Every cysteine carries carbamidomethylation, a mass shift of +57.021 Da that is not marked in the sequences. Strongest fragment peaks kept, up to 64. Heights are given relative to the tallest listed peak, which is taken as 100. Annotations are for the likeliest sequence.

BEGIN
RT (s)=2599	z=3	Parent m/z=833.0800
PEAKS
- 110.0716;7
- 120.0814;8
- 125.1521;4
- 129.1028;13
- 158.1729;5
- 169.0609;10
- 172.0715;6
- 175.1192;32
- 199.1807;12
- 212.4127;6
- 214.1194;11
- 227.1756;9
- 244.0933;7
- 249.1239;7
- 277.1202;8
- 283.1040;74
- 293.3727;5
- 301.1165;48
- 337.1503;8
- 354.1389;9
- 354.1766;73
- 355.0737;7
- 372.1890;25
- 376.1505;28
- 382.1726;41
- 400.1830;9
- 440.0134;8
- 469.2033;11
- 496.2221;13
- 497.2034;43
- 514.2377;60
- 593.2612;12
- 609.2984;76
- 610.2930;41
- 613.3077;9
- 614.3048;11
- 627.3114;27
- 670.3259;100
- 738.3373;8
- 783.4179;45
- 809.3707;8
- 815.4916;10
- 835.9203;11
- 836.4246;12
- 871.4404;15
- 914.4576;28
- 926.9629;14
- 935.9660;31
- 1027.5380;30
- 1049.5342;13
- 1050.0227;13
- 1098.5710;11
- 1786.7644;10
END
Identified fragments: 175.1192 [y1], 514.2377 [y4], 613.3077 [y5], 670.3259 [y6], 783.4179 [y7], 914.4576 [y8], 1027.5380 [y9], 1098.5710 [y10], 835.9203 [y16^2], 871.4404 [y17^2], 301.1165 [b3], 400.1830 [b4], 627.3114 [b6], 926.9629 [y18-17^2], 169.0609 [b2-18], 283.1040 [b3-18], 382.1726 [b4-18], 496.2221 [b5-18], 497.2034 [b5-17], 609.2984 [b6-18], 610.2930 [b6-17], 738.3373 [b7-17], 809.3707 [b8-17], 372.1890 [a4], 172.0715 [int(GN)], 214.1194 [int(NV)], 110.0716 [imm. H], 836.4246 [y16^2 iso1]
Peptide call: EGNVNIQATQGGQTALMLGVSHDR as its M+1 isotope (0.50); else EGNVNIQ[+0.9840]ATQGGQTALMLGVSHDR (0.35)
From protein: KN motif and ankyrin repeat domain-containing protein 4 (KANK4, Q5T7N3)
Position in protein: 885-908

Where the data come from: The specimen is from Homo sapiens. The proteins underwent trypsin digestion. Fragmentation: HCD.